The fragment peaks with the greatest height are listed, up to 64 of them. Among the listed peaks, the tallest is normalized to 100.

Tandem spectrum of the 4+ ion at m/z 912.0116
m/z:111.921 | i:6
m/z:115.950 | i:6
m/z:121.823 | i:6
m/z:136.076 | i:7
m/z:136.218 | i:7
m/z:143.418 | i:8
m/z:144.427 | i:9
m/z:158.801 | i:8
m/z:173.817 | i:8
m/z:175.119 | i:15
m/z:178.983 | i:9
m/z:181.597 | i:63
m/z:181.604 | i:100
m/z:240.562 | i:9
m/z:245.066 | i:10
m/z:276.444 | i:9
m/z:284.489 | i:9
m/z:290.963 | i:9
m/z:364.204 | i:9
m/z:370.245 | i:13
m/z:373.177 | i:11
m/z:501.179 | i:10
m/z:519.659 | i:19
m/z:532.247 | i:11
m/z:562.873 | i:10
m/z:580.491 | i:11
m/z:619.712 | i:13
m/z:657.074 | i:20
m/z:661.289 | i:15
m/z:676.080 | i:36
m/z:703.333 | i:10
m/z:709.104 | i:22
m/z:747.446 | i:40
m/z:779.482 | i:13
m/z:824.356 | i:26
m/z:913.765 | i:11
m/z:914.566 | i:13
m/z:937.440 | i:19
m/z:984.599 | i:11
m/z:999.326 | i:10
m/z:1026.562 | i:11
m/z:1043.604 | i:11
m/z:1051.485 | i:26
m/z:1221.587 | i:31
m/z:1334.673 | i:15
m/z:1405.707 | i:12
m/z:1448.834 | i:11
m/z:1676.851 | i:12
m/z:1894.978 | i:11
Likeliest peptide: [+304.2071]-NK[+304.2071]K[+304.2071]GSELWLGVDALGLNIYEQNDR - firm, 99%
Modified residues: a TMTpro tag on the N-terminus, a TMTpro tag on K2 and a TMTpro tag on K3 | Precursor mass error: +0.8 ppm | Explained intensity: 40% | Bonds covered: 13 of 23 | Protein: Moesin (Msn, P26041) | Organism: Mus musculus | Neutral mass: 3644.017 Da | Order taken from the database: N1-E6, L7-L9, G15-L16, Q21-D23
Fragment annotation: [(136.076, "immonium Y"), (175.119, "y1"), (519.659, "b6^3"), (532.247, "y4"), (657.074, "b9^3"), (661.289, "y5"), (676.080, "b10^3"), (709.104, "b11^3"), (747.446, "b12^3"), (824.356, "y6"), (937.440, "y7"), (1051.485, "y8"), (1221.587, "y10"), (1334.673, "y11"), (1405.707, "y12")]

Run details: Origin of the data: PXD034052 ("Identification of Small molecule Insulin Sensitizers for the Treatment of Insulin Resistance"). Taxon: Mus musculus. Sample details: multiplex: pooled TMTpro-16plex channels of mixed experimental conditions. Proteins were subjected to digestion with trypsin. MS/MS on Orbitrap Eclipse, fragmentation by HCD.